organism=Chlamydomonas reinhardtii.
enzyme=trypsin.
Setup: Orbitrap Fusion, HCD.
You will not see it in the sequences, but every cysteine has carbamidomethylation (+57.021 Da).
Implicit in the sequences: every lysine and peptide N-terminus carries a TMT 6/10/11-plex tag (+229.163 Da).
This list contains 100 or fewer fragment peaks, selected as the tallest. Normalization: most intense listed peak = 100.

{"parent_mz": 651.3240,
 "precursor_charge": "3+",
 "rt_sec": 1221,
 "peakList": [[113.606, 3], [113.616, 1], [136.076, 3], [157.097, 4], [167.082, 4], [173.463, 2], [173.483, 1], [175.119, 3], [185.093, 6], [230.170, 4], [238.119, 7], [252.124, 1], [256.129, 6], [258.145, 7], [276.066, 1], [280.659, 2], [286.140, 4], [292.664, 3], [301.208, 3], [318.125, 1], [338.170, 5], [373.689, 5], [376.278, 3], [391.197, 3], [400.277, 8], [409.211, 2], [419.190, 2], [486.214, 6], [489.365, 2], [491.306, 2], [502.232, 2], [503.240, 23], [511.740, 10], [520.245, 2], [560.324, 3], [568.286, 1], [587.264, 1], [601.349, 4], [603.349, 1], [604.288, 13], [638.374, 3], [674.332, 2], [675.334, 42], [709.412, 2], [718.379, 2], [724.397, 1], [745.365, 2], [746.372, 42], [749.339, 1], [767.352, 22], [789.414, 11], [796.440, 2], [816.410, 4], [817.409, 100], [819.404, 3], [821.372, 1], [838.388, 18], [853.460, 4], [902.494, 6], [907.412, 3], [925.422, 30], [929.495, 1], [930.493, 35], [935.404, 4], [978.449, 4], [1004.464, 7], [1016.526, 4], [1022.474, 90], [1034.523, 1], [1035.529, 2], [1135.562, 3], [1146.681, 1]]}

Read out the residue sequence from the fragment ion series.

With m/z 651.3240 and charge 3+, the precursor has a neutral mass of 1950.950 Da.

y ions, from the C-terminus, starting at water plus a proton (19.018):
y1 175.119: +156.101 = R
y? 503.240: +328.121 = a gap that this step does not resolve
y? 604.288: +101.048 = T
y? 767.352: +163.064 = Y
y? 838.388: +71.036 = A
y? 925.422: +87.034 = S
y? 1022.474: +97.052 = P
y? 1135.562: +113.088 = L/I
From the last y ion to the whole peptide (MH+): 816.40 = a gap that this step does not resolve

b series, N-terminal end first, starting from the mass of a proton (1.007):
b1 301.208: +300.201 = A with the terminal +229.16
b2 400.277: +99.069 = V
b4 675.334: +275.057 = tentatively C(+57.02) + D, order unknown
b5 746.372: +71.038 = A
b6 817.409: +71.037 = A
b7 930.493: +113.084 = L/I

The steps fix AV[275.057]AALPSAYT[328.121]R, where a mass stands for residues that they leave open. I and L are not distinguished.

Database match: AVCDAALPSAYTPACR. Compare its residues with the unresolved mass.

C[+57.0215]D weighs 275.058, for the gap of 275.057.
PAC[+57.0215] weighs 328.121, for the gap of 328.121.
Calculated mass 1950.949 Da; observed 1950.950 Da.

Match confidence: 0.99
What each peak is: 817.41 = b6, 1022.47 = y9, 746.37 = b5, 675.33 = b4, 930.49 = b7, 925.42 = y8, 503.24 = y4, 767.35 = y6, 838.39 = y7, 604.29 = y5, 789.41 = a6, 511.74 = y9^2, 400.28 = b2, 1004.46 = y9-H2O, 238.12 = internal PSA-H2O, 185.09 = internal PS, 486.21 = y4-NH3, 902.49 = a7, 256.13 = internal PSA, 167.08 = internal PS-H2O, 157.10 = internal PS-CO, 230.17 = whole tag, 907.41 = y8-H2O, 175.12 = y1, 136.08 = immonium Y, 301.21 = b1, 1135.56 = y10, 419.19 = internal PSAY, 718.38 = a5, 520.25 = internal PSAYT, 276.07 = internal CD, 318.13 = y2-NH3, 252.12 = y4^2, 568.29 = y10^2, 587.26 = y5-NH3, 749.34 = y6-H2O